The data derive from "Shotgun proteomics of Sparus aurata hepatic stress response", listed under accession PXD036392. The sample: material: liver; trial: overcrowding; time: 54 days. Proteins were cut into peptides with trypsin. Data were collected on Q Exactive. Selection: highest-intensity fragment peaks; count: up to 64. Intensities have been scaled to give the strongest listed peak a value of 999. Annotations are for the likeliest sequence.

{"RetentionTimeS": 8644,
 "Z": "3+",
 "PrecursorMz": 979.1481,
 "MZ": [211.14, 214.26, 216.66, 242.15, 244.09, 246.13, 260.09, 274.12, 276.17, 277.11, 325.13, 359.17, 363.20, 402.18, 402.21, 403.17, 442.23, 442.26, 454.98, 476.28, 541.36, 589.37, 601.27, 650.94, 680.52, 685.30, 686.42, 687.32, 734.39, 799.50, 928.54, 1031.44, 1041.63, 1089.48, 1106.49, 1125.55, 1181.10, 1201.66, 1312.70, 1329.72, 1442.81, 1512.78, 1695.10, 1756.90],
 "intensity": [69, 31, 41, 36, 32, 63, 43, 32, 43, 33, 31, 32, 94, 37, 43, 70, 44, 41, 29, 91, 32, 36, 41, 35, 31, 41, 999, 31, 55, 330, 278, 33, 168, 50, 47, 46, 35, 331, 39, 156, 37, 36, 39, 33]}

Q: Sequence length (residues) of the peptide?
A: It has 27 residues.

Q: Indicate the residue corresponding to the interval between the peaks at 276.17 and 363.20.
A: The distance between the peaks is 87.03, which fits the residue mass of serine (S), 87.03.

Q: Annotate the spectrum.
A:
mz,ion
276.17,y_2+
363.20,y_3+
476.28,y_4+
589.37,y_5+
686.42,y_6+
799.50,y_7+
928.54,y_8+
1041.63,y_9+
1201.66,y_10+
1329.72,y_11+
1442.81,y_12+
601.27,b_6+
1106.49,b_11+
1312.70,y_11-NH3+
685.30,b_7-NH3+
1089.48,b_11-NH3+
211.14,int. IP
242.15,int. QL
244.09,int. DQ
246.13,int. C(cam)L-CO
260.09,int. SGD
274.12,int. C(cam)L
402.18,int. LQC(cam)
403.17,int. C(cam)LE

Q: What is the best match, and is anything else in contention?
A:
  VSGWGNTMSSVSGDQLQC(cam)LEIPILSTR [99%]

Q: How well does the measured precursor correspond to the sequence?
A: m/z (calc) = 979.1478; error = +0.3 ppm.

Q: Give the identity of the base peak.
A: For m/z 686.42, the assignment is y_6+: the last 6 residues (PILSTR), charge 1+.

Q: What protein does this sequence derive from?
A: trypsin (LOC115566653, A0A671WLF8), residues 214 to 240; number of other genes with the same peptide: 2.

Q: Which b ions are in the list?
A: b6 and b11.